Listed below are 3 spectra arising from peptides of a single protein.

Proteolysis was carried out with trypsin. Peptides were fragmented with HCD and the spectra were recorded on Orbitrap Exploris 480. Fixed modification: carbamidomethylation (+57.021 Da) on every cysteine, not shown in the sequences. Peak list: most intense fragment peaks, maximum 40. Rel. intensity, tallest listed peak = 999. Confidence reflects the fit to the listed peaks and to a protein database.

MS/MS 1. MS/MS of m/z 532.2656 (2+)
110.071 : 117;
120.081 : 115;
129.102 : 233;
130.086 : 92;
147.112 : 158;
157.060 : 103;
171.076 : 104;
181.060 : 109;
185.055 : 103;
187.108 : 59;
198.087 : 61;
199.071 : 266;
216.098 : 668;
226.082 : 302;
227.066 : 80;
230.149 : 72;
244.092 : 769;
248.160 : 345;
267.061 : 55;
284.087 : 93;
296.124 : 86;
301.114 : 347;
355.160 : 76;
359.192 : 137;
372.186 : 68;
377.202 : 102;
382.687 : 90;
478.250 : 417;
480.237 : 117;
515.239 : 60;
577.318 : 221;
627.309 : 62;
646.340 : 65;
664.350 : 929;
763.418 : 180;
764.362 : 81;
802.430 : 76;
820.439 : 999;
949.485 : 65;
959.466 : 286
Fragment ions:
147.112  y(1)
248.160  y(2)
377.202  y(3)
478.250  y(4)
577.318  y(5)
664.350  y(6)
763.418  y(7)
820.439  y(8)
949.485  y(9)
244.092  b(2)
301.114  b(3)
129.102  y(1)-H2O
130.086  y(1)-NH3
230.149  y(2)-H2O
359.192  y(3)-H2O
646.340  y(6)-H2O
802.430  y(8)-H2O
226.082  b(2)-H2O
227.066  b(2)-NH3
284.087  b(3)-NH3
216.098  a(2)
187.108  int(VS)
What it could be:
* NEGVSVTETK, probability 99%

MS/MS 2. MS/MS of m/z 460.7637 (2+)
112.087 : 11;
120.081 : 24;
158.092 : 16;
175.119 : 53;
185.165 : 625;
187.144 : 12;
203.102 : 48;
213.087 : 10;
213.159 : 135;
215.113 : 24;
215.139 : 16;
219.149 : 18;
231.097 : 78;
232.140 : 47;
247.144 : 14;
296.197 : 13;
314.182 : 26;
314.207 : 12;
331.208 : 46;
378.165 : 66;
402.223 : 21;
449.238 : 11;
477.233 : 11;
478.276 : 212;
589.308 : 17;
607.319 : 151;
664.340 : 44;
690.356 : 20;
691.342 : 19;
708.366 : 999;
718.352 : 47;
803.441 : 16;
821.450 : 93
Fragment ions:
175.119  y(1)
232.140  y(2)
331.208  y(3)
478.276  y(4)
607.319  y(5)
708.366  y(6)
821.450  y(7)
213.159  b(2)
314.207  b(3)
158.092  y(1)-NH3
215.113  y(2)-NH3
314.182  y(3)-NH3
589.308  y(5)-H2O
690.356  y(6)-H2O
691.342  y(6)-NH3
803.441  y(7)-H2O
402.223  y(7)-H2O++
296.197  b(3)-H2O
185.165  a(2)
187.144  int(IT-CO)
203.102  int(TE-CO)
213.087  int(TE-H2O)
215.139  int(IT)
219.149  int(FV-CO)
231.097  int(TE)
247.144  int(FV)
378.165  int(TEF)
477.233  int(TEFV)
112.087  immonium R-NH3
120.081  immonium F
What it could be:
* VITEFVGR, probability 99%

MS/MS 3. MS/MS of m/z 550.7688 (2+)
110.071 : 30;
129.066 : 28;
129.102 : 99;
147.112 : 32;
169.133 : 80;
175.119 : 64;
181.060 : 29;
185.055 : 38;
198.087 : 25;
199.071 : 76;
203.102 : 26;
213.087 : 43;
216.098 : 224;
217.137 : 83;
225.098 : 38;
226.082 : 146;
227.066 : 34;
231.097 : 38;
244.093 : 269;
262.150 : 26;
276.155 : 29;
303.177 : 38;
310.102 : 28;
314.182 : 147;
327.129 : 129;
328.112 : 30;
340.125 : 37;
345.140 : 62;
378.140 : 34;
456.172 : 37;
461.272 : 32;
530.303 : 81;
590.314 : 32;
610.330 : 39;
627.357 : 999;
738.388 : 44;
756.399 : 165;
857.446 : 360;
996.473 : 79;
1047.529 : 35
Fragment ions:
175.119  y(1)
303.177  y(3)
530.303  y(6)
627.357  y(7)
314.182  y(7)++
756.399  y(8)
857.446  y(9)
244.093  b(2)
345.140  b(3)
610.330  y(7)-NH3
738.388  y(8)-H2O
226.082  b(2)-H2O
227.066  b(2)-NH3
327.129  b(3)-H2O
328.112  b(3)-NH3
456.172  b(4)-H2O
216.098  a(2)
129.066  int(GA)
203.102  int(ET-CO)
213.087  int(ET-H2O)
231.097  int(ET)
What it could be:
* NETEPGGLGAR, probability 99%

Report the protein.
SMP domain-containing protein (LOC100809281, I1L849, Glycine max).

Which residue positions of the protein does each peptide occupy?
NEGVSVTETK (85-94), VITEFVGR (100-107), NETEPGGLGAR (170-180).

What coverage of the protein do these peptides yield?
covered=29; length=262 residues; coverage=11%